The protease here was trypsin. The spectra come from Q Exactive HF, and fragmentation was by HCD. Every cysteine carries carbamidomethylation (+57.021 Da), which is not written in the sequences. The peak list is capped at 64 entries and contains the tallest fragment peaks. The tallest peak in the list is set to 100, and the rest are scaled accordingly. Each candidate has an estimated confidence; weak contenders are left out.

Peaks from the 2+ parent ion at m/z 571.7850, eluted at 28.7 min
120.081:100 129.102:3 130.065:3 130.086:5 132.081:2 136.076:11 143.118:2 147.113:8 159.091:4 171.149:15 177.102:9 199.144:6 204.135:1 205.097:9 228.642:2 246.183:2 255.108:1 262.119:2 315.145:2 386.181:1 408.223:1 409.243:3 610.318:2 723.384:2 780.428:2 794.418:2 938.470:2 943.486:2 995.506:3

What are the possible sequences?
FGGSAWQYVK
Reliability: confident

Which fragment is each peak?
{"120.081": "imm. F", "129.102": "y1-H2O", "130.086": "y1-NH3", "136.076": "imm. Y", "147.113": "y1", "159.091": "imm. W", "177.102": "a2", "205.097": "b2", "246.183": "y2", "262.119": "b3", "315.145": "int. WQ", "386.181": "int. AWQ", "409.243": "y3", "723.384": "y5", "794.418": "y6", "938.470": "y8", "995.506": "y9"}

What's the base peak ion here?
Assignment for m/z 120.081: imm. F, i.e. the immonium ion of phenylalanine.